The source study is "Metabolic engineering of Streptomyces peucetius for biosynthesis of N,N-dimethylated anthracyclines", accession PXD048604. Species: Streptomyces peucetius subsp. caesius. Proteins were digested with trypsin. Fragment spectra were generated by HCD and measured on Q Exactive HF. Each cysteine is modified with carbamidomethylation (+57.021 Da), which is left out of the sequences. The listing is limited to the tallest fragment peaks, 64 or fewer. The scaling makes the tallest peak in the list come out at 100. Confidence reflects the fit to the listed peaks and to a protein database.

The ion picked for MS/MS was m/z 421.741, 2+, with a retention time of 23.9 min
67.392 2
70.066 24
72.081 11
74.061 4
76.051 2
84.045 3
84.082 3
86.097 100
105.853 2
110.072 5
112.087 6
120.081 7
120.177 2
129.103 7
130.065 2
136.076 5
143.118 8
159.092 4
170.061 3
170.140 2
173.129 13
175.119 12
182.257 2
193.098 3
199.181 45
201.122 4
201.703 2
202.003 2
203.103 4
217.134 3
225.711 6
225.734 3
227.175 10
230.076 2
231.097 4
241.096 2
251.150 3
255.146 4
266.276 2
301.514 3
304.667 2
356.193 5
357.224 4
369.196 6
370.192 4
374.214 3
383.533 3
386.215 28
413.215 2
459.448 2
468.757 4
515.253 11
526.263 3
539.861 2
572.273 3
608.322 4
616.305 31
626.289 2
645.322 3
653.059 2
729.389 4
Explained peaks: 175.119 y1 +R | 386.215 y4 +GGP | 515.253 y5 +E | 616.305 y6 +T | 729.389 y7 +L | 227.175 b2 +LL | 255.146 y2-NH3 | 356.193 y7-H2O²⁺ | 199.181 a2 | 203.103 int. TE-CO | 231.097 int. TE | 70.066 imm(P) | 74.061 imm(T) | 84.045 imm(E-H2O) | 86.097 imm(L/I) | 112.087 imm(R-NH3)
Assignment: LLTEGGPR
How sure: confident, 98%
PTMs: none; Chemical formula: C36H63N11O12; Bond coverage: 5 of 7; Protein match: Pyrimidine reductase family protein (OGH68_29355, A0ABY6IGW8); Protein positions: 211-218; Order taken from the database: G5-P7